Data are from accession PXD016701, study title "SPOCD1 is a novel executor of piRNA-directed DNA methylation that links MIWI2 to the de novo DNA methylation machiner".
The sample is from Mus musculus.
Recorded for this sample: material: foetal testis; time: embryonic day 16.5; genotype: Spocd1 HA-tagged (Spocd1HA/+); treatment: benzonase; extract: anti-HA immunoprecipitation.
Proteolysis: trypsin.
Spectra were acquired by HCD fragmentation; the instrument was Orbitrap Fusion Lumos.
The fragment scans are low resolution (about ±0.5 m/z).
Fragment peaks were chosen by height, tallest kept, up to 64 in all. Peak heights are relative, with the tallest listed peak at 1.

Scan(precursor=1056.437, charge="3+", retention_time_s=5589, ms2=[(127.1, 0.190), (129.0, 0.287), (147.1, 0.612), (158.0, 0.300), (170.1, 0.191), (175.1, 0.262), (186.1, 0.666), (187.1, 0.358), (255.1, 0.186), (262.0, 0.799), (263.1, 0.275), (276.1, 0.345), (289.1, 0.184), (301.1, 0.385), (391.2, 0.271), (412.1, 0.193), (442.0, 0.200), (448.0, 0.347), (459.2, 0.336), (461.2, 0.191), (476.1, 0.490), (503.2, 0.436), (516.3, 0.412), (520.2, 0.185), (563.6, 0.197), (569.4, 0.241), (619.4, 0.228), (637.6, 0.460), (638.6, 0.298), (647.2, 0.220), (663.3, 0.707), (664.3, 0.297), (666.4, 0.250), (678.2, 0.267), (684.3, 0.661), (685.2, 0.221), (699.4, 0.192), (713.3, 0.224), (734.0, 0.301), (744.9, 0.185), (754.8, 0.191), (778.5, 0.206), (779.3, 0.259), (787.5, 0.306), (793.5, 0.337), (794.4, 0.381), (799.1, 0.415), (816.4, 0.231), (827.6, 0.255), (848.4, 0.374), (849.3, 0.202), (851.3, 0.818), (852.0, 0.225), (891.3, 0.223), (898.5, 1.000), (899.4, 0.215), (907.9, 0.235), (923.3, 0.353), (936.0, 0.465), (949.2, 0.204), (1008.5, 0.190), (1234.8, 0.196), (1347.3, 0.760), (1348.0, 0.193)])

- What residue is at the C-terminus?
  Lysine, K.

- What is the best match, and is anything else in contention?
  NADM[Oxidation]SEDM[Oxidation]QQDAVDC[Carbamidomethyl]ATQAMEKYNIEK
Assignment confidence: near certain

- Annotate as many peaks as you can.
  147.1 y(1)
276.1 y(2)
503.2 y(4)
666.4 y(5)
794.4 y(6)
923.3 y(7)
713.3 y(12)^2
793.5 y(13)^2
851.3 y(14)^2
936.0 y(16)^2
186.1 b(2)
301.1 b(3)
448.0 b(4)
779.3 b(7)
734.0 b(13)^2
129.0 y(1)-18
891.3 y(15)-18^2
647.2 b(6)-17
898.5 b(16)-18^2
158.0 a(2)

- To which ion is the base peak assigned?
  Ion: b(16)-18^2. m/z: 898.5. Corresponds to the first 16 residues (NADMSEDMQQDAVDCA), charge 2+ after loss of water.

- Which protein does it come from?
  Dynein light chain 2, cytoplasmic (Dynll2, Q9D0M5), residues 10 to 36.

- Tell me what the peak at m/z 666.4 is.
  At m/z 666.4 the ion is y(5), which denotes the last 5 residues (YNIEK), charge 1+.

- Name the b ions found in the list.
  b2, b3, b4, b7 and b13.